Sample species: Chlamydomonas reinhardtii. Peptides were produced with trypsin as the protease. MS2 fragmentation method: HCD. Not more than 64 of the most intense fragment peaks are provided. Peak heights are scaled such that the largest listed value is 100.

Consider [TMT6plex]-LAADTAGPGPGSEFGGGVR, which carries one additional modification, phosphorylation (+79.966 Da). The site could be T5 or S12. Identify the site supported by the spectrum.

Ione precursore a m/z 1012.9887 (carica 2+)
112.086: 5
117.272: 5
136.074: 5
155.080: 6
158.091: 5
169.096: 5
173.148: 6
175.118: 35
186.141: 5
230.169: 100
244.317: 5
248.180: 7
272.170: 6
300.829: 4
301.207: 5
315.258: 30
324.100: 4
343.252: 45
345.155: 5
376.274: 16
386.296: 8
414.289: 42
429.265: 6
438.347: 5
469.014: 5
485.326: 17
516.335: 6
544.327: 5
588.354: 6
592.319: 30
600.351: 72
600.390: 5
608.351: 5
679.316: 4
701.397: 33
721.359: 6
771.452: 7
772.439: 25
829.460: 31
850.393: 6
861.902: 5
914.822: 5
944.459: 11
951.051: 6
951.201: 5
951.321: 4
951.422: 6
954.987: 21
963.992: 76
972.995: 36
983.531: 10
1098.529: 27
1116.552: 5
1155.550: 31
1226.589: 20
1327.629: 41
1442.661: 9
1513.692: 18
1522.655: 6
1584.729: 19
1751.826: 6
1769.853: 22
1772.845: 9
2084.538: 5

The assignment to S12 agrees with b5 at 701.397, b6 at 772.439 and b7 at 829.460, while the assignment to T5 does not. S12 is the site: [TMT6plex]-LAADTAGPGPGS[Phospho]EFGGGVR.

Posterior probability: 0.99
Ion assignments: immonium R-NH3 112.086, int(GP) 155.080, y1-NH3 158.091, y1 175.118, cleaved tag 230.169, a1 315.258, b1 343.252, a2 386.296, b2 414.289, b3 485.326, y6 592.319, b4 600.351, b5 701.397, y7 721.359, b6 772.439, b7 829.460, y10-H3PO4 944.459, parent-H3PO4²⁺ 963.992, b9 983.531, y12-H3PO4 1098.529, y13-H3PO4 1155.550, y14-H3PO4 1226.589, y15-H3PO4 1327.629, y16-H3PO4 1442.661, y17-H3PO4 1513.692, y18-H3PO4 1584.729